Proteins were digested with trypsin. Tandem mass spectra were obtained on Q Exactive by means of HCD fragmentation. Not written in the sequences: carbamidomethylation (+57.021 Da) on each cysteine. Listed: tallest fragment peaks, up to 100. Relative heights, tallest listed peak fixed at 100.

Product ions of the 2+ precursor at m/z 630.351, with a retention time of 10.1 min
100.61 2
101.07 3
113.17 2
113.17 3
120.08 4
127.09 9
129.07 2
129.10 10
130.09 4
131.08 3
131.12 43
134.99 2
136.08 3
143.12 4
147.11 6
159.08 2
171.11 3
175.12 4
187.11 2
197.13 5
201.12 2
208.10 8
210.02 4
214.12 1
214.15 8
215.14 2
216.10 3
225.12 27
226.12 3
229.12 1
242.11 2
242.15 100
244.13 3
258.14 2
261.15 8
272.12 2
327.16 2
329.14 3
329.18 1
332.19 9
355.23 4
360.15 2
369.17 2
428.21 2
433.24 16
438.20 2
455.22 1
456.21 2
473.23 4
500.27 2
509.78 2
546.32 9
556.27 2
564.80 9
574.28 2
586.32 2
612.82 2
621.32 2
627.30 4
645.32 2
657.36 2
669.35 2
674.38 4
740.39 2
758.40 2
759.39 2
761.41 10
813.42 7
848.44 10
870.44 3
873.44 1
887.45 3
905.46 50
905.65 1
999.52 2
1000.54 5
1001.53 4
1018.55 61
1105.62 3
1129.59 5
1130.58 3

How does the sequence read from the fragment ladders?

Precursor m/z = 630.351, charge = 2+, neutral mass = 1258.687 Da.

The y ladder begins at 19.018 (water plus a proton) and is read from the C-terminus:
y1 147.11: +128.09 = K
y2 261.15: +114.04 = N
y3 332.19: +71.04 = A
y4 433.24: +101.05 = T
y5 546.32: +113.08 = L/I
y6 674.38: +128.06 = Q
y7 761.41: +87.03 = S
y8 848.44: +87.03 = S
y9 905.46: +57.02 = G
y10 1018.55: +113.09 = L/I
Final y -> MH+: 241.14 = a gap that may be L/I + Q (this step gives no order)

b series, N-terminal end first, starting from the mass of a proton (1.007):
b2 242.15: +241.14 = a gap that may be L/I + Q (this step gives no order)
b3 355.23: +113.08 = L/I
b? 586.32: +231.09 = a gap of unknown composition

These singly charged ions give only part of the sequence: <241.14>LGSSQLTANK. L = Leu or Ile.

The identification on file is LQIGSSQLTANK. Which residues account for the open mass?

The gap of 241.14 is LQ, calculated 241.143.
Its calculated mass is 1258.688 Da, and the precursor gives 1258.687.

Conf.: high, 99%
Marked peaks: {"b2": 242.15, "y10": 1018.55, "y9": 905.46, "b2-NH3": 225.12, "y4": 433.24, "y1-H2O": 129.10, "y8": 848.44, "y7": 761.41, "y11-H2O++": 564.80, "y3": 332.19, "y5": 546.32, "a2": 214.15, "y2": 261.15, "y1": 147.11, "int. LT-H2O": 197.13, "y10-H2O": 1000.54, "y11-NH3": 1129.59, "y10-NH3": 1001.53, "b3": 355.23, "y1-NH3": 130.09, "y6": 674.38, "int. IG-CO": 143.12, "imm Q": 101.07, "y9-H2O": 887.45, "int. SQ": 216.10, "int. IG": 171.11, "y2-NH3": 244.13, "int. LT": 215.14, "b6": 586.32, "y6-NH3": 657.36, "y10++": 509.78, "int. GSSQ": 360.15, "int. IGS": 258.14, "y6-NH3++": 329.18}